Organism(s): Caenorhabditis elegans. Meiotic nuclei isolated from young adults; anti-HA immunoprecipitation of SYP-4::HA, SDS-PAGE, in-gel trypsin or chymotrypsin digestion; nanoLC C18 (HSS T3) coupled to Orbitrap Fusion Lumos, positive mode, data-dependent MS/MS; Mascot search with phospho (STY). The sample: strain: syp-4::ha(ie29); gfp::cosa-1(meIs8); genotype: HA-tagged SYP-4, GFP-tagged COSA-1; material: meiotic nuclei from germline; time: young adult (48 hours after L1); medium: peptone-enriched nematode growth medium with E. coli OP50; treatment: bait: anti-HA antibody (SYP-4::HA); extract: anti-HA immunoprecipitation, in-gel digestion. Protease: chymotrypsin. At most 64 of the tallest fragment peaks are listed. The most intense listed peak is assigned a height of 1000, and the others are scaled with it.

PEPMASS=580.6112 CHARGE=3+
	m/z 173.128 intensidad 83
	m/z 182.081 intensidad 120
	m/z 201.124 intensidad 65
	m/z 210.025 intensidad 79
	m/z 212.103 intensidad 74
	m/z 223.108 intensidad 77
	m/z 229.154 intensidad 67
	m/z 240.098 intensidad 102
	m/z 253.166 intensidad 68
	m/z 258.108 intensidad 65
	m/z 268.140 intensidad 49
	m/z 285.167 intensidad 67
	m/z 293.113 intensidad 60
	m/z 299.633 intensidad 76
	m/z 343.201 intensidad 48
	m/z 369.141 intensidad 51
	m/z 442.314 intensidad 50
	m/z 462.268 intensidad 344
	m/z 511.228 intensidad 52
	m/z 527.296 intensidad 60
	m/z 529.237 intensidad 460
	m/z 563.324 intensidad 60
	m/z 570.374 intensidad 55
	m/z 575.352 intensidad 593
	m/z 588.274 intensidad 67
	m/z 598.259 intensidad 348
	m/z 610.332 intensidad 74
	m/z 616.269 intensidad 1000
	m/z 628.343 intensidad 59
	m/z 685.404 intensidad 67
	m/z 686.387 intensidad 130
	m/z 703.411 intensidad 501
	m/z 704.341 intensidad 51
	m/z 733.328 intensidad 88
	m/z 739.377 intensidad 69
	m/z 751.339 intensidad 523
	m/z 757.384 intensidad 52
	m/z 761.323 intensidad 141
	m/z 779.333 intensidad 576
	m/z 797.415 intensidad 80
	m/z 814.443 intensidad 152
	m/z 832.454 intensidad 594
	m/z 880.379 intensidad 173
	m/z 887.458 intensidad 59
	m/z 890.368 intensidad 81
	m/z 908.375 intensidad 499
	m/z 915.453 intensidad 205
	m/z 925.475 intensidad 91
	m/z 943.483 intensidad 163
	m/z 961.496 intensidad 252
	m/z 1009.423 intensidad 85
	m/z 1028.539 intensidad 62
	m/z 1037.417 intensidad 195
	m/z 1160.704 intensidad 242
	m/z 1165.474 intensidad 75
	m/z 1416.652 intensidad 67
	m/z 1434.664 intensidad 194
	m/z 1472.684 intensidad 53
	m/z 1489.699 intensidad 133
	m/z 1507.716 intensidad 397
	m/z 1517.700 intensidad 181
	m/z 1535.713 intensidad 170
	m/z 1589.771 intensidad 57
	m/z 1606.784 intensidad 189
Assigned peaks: 173.13 int TV-CO; 201.12 int TV; 240.10 int EQ-H2O; 258.11 int EQ; 268.14 b2-NH3; 285.17 b2; 293.11 int YE; 299.63 b5-H2O²⁺; 343.20 y6-H2O²⁺; 462.27 y4; 511.23 b4-H2O; 527.30 int EQIR; 529.24 b4; 575.35 y5; 588.27 a5; 598.26 b5-H2O; 616.27 b5; 685.40 y6-H2O; 686.39 y6-NH3; 703.41 y6; 751.34 a6; 761.32 b6-H2O; 779.33 b6; 814.44 y7-H2O; 832.45 y7; 880.38 a7; 890.37 b7-H2O; 908.38 b7; 943.48 y8-H2O; 961.50 y8; 1009.42 a8; 1037.42 b8; 1165.47 b9; 1416.65 b11-H2O; 1434.66 b11; 1507.72 a12; 1517.70 b12-H2O; 1535.71 b12
First choice: QREDSYEEQIRTVS
ID confidence: 99%
Calculated mass: 1738.8122 Da
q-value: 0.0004
Protein match: Tropomyosin isoforms c/e (lev-11, Q27249)
Residues: 188-201
Specificity: one end was not made by the enzyme
Stretches of unproven order: Q1-R2, E3-D4, V13-S14